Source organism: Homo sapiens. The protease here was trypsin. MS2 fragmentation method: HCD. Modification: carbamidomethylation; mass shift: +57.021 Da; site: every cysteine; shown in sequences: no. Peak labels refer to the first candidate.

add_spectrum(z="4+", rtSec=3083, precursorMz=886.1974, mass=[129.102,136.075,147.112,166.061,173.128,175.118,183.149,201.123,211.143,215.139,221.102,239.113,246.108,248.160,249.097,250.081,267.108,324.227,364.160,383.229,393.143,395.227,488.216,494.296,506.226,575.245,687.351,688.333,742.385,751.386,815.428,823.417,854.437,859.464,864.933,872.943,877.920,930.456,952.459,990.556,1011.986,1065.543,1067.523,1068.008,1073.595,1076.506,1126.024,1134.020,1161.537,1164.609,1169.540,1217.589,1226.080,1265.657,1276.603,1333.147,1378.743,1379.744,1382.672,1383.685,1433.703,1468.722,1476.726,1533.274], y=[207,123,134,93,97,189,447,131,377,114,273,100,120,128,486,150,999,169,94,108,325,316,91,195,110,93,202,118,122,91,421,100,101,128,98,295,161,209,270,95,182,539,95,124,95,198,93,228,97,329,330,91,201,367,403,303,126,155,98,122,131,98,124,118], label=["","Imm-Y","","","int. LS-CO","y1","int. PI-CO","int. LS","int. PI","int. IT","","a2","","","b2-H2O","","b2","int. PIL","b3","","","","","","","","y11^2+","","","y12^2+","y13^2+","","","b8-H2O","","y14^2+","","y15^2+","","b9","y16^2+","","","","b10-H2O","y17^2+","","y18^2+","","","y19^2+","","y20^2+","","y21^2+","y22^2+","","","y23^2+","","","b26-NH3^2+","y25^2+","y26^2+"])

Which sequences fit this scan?
EHPILSTVITIADEYDDKQPLTSKEEEERR (very strong, 99%)

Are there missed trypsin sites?
Yes, 3; the enzyme did not cut after K18, K24 and R29.